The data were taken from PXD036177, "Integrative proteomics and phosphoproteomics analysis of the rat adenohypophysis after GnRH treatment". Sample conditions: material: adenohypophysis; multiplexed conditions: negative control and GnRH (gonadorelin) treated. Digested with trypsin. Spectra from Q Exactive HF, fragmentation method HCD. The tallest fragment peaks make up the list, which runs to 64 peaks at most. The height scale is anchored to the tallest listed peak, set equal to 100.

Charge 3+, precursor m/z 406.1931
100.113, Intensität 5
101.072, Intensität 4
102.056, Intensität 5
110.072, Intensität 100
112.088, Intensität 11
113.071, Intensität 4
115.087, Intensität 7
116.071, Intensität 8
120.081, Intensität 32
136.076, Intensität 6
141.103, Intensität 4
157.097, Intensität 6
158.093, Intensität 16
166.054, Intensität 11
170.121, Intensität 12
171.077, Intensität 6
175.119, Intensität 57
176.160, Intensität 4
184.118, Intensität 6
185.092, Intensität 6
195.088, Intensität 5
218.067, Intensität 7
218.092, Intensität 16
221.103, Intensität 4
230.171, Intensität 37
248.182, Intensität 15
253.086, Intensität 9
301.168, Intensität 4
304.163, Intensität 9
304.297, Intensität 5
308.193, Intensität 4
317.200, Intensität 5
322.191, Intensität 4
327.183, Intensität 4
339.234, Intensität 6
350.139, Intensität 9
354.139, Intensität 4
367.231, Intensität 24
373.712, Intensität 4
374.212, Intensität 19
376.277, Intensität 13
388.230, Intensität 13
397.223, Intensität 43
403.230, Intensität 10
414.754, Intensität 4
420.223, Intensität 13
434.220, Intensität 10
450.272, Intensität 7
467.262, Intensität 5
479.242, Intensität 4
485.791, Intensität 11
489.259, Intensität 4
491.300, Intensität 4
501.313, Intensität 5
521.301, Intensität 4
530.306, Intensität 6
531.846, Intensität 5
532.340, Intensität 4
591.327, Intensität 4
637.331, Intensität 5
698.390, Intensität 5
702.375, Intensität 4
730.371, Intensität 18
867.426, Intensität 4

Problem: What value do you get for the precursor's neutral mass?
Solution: 1215.557 Da. Working: subtract the proton mass 1.00728 from the m/z, then multiply by 3.

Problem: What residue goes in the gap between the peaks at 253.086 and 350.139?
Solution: Gap of 97.053 observed, consistent with residue mass 97.053 for proline (P).

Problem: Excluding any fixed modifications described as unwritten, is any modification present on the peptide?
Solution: Yes, namely a TMT 6/10/11-plex tag on the N-terminus and oxidation on M8.

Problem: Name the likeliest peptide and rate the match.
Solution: {"[TMT6plex]-HFSEHPSM[Oxidation]": "98%"}

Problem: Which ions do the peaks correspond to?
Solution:
E immonium: 102.056
H immonium: 110.072
F immonium: 120.081
y1: 166.054
b1²⁺: 184.118
tag ion: 230.171
y2: 253.086
b3²⁺: 301.168
a1: 339.234
y3: 350.139
b1: 367.231
b5²⁺: 434.220
a4: 702.375
b4: 730.371
b5: 867.426